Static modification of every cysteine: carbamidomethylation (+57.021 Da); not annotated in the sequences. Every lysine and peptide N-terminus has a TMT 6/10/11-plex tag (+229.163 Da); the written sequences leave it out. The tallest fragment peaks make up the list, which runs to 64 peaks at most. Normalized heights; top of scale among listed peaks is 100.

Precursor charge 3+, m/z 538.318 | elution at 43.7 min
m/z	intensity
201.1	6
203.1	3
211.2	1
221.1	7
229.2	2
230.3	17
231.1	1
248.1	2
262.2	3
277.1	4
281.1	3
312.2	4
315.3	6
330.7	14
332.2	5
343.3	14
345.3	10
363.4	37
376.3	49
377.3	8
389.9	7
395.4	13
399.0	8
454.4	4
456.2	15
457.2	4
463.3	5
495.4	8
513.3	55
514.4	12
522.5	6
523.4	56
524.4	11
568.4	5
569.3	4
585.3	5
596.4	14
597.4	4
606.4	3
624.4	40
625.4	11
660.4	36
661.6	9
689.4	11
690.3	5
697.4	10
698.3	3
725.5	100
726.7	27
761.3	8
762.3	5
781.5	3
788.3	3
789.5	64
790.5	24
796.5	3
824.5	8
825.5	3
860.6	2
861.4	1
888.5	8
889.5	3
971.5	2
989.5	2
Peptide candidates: {"ILGM[Oxidation]EVTTFK": "very high, 99%"}
Formula: C68[13C]8H127N13[15N]2O20S | Calculated mass: 1611.9312 Da | Intensity explained: 78% | Cleavages seen: 9 of 9 | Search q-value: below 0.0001 | Protein: Glyoxalase domain-containing protein 5 (Glod5, Q9D8I3) | Protein positions: 46-55 | Precursor neutral mass: 1611.932 Da
Ions assigned:
mz,ion
725.5,y4
789.5,b5
523.4,y2
513.3,b3
376.3,y1
624.4,y3
363.4,y4²⁺
660.4,b4
726.7,y4 M+1
790.5,b5 M+1
456.2,b2
343.3,b1
330.7,b4²⁺
395.4,b5²⁺
514.4,b3 M+1
524.4,y2 M+1
625.4,y3 M+1
661.6,b4 M+1
495.4,b3-H2O or b7²⁺
824.5,y5
888.5,b6
377.3,y1 M+1
315.3,a1
457.2,b2 M+1
606.4,y3-H2O
889.5,b6 M+1
262.2,y2²⁺
825.5,y5 M+1
989.5,b7

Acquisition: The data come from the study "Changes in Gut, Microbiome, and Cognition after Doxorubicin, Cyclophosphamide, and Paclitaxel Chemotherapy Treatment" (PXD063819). The biological material was derived from Mus musculus. The digest was prepared with trypsin. MS instrument: Orbitrap Eclipse. Fragments were measured at unit resolution, so match them within 0.5 m/z.